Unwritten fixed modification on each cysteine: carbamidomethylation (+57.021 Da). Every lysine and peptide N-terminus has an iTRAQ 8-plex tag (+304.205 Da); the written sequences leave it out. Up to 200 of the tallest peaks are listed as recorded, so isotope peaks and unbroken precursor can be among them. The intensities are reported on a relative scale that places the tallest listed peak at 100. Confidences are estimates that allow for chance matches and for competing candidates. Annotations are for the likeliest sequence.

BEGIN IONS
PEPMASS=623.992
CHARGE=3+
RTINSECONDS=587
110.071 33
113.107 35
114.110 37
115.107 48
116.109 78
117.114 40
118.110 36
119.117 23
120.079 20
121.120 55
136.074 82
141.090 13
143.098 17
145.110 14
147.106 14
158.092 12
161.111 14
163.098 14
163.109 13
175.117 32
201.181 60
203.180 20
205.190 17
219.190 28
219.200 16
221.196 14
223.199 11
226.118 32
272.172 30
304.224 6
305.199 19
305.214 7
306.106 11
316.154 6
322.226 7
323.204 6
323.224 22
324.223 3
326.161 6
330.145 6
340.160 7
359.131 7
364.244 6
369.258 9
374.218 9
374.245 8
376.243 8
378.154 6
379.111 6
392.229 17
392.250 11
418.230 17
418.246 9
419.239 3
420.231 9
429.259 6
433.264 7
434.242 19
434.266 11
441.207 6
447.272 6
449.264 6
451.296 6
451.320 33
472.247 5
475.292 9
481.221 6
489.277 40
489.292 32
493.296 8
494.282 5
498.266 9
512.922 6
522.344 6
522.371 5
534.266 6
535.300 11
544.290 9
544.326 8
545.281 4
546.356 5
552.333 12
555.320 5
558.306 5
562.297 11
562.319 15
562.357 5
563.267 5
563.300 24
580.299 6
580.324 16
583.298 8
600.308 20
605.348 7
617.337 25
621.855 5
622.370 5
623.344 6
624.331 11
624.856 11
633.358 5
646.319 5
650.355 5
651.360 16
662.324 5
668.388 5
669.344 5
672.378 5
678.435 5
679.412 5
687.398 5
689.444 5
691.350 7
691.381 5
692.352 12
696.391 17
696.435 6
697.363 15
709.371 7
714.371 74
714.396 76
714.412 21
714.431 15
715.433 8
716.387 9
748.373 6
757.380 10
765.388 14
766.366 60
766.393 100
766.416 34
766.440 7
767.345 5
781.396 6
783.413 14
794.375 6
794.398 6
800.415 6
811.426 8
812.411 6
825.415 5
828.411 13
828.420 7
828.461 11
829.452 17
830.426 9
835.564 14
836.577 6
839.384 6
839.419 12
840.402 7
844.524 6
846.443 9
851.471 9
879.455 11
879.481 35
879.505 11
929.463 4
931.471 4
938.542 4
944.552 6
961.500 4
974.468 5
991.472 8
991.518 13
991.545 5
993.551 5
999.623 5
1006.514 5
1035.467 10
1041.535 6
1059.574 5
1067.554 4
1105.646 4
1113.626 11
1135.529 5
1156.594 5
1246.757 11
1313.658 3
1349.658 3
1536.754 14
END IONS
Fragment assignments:
y1	175.117
y4	418.246
y5	489.277
y6	617.337
y7	714.396
y8	828.420
y9	991.518
b1	392.250
b2	493.296
b3	580.324
b4	651.360
b5	766.393
b6	879.481
b8	1156.594
y1-NH3	158.092
y5-NH3	472.247
y6-NH3	600.308
y7-H2O	696.391
y7-NH3	697.363
y9-NH3	974.468
y10-NH3++	544.290
b2-H2O	475.292
b3-H2O	562.319
b4-H2O	633.358
b5-H2O	748.373
a1	364.244
a3	552.333
int(NPQ)	340.160
int(PQAGS)	441.207
Imm-Y	136.074
whole tag	305.214
reporter ion	113.107
reporter ion	114.110
reporter ion	115.107
reporter ion	116.109
reporter ion	117.114
reporter ion	118.110
reporter ion	119.117
reporter ion	121.120
Top candidate: STSADIYNPQAGSVR (0.99)
Formula: C72[13C]7H128N23[15N]O28
Calculated monoisotopic mass: 1868.9535 Da
Matched intensity: 39%
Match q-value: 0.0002
Neutral mass: 1868.954 Da
Order not shown by the fragments: G12-V14

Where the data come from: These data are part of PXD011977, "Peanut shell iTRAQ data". Sample from Arachis hypogaea. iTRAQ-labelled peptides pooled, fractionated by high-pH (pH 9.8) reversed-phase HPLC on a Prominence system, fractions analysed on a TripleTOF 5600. Sample conditions: run type: fraction series; material: shell; extract: high-pH reversed-phase peptide fraction; itraq channels: mixed treatment conditions. Enzyme used for proteolysis: trypsin. The measurements were made on TripleTOF 5600.